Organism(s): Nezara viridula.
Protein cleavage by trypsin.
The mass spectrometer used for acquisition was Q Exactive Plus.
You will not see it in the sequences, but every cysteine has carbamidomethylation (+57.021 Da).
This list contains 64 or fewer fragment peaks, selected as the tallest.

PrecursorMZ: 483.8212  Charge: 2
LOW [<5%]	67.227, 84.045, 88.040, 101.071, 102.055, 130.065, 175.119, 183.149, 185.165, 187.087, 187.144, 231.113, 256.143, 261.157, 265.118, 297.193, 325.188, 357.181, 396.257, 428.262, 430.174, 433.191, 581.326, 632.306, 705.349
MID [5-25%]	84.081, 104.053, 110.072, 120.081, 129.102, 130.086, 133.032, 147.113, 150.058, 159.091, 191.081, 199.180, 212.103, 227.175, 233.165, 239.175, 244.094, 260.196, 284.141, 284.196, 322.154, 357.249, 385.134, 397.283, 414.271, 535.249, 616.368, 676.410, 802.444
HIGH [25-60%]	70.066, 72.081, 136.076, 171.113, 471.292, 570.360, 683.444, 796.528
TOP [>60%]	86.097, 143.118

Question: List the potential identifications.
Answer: AVILVGGPLK (prob. 0.99)

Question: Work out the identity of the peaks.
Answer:
70.07	Imm-P
72.08	Imm-V
84.08	Imm-K-NH3
86.10	Imm-L/I
129.10	y1-H2O
130.09	y1-NH3
143.12	a2
147.11	y1
171.11	b2
199.18	internal IL-CO
212.10	internal GGP
227.18	internal IL
260.20	y2
284.20	b3
325.19	internal GGPL
357.25	y3
396.26	y4-H2O
397.28	b4
414.27	y4
471.29	y5
570.36	y6
683.44	y7
796.53	y8

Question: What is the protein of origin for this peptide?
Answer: Uncharacterized protein (NEZAVI_LOCUS7601, A0A9P0MP83), residues 4 to 13.

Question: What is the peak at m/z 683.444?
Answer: m/z 683.444 is y7: the last 7 residues (LVGGPLK), charge 1+.